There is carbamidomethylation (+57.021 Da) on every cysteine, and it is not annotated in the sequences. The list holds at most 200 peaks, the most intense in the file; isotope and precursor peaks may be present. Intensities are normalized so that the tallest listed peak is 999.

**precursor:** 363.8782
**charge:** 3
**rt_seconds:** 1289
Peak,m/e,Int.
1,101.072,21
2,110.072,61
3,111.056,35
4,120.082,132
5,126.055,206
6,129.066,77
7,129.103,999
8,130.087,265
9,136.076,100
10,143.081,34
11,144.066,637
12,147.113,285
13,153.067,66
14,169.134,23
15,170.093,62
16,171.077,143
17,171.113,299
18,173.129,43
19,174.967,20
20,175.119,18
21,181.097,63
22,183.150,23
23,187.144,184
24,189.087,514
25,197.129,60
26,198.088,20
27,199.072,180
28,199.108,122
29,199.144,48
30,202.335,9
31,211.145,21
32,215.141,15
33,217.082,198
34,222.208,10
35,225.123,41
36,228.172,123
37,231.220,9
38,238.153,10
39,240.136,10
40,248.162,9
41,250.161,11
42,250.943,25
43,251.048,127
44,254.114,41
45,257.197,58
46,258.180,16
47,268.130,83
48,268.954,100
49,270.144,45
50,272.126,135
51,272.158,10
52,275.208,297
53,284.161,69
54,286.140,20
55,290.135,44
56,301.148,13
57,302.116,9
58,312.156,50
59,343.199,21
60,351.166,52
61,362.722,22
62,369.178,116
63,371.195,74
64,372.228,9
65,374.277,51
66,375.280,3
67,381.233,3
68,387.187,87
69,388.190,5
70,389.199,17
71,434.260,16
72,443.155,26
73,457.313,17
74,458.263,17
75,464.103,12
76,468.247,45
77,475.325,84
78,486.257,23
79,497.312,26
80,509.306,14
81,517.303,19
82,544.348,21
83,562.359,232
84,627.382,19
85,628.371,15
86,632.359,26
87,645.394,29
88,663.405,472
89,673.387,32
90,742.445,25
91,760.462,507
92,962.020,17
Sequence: DTLPTSTVKK (99%)
Modifications: none
Monoisotopic mass: 1088.6077 Da
Bond coverage: 8 of 9
Protein: Large ribosomal subunit protein uL14 (rplN, A0A0B7H2R9)
Protein positions: 45-54
Neutral mass: 1088.613 Da
Order taken from the database: D1-T2
Fragment assignments: 147.113 = y1; 275.208 = y2; 374.277 = y3; 475.325 = y4; 562.359 = y5; 663.405 = y6; 760.462 = y7; 217.082 = b2; 129.103 = y1-H2O; 130.087 = y1-NH3; 257.197 = y2-H2O; 258.180 = y2-NH3; 457.313 = y4-H2O; 544.348 = y5-H2O; 645.394 = y6-H2O; 742.445 = y7-H2O; 199.072 = b2-H2O; 312.156 = b3-H2O; 189.087 = a2; 268.130 = int PTS-H2O; 272.126 = int TST-H2O; 286.140 = int PTS; 290.135 = int TST; 387.187 = int PTST; 486.257 = int PTSTV; 375.280 = y3 iso1; 388.190 = int PTST iso1

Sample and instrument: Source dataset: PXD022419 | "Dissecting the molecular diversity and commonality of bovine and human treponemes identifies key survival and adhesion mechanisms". Sample conditions: material: cell pellet. enzyme=trypsin. Mass spectrometer: Q Exactive.